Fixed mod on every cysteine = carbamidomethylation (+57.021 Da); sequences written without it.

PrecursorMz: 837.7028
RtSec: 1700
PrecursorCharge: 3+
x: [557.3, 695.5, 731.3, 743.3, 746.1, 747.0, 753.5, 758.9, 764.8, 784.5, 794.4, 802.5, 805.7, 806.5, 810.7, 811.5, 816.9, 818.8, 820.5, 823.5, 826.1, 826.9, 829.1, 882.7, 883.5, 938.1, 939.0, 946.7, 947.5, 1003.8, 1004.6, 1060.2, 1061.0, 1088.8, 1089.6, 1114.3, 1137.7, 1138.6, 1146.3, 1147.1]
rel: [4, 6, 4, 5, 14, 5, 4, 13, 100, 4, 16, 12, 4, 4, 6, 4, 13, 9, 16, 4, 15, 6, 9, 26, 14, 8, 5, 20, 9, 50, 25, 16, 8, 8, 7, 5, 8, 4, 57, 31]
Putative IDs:
1. GYN(deam)GLNQCLTTTQSKM(ox)FQCDK	0.45
2. GYNGLN(deam)QCLTTTQSKM(ox)FQCDK	0.15
3. GYNGLNQ(deam)CLTTTQSKM(ox)FQCDK	0.10
Observed mass: 2510.087 Da
Fragment assignments, assuming the first: y11++ at 695.5, y12++ at 746.1, y13++ at 802.5, y14++ at 882.7, y15++ at 946.7, y16++ at 1003.8, y17++ at 1060.2, y18++ at 1088.8, y19++ at 1146.3, y19+++ at 764.8, y20+++ at 818.8, b7-NH3 at 731.3

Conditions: Conditions of this sample: run type: standard; material: synthetic tryptic peptide pool. Instrument = Orbitrap Fusion ETD; fragmentation = CID. Fragment masses are of low resolution, good to about 0.5 m/z. The sample consists of synthetic peptides.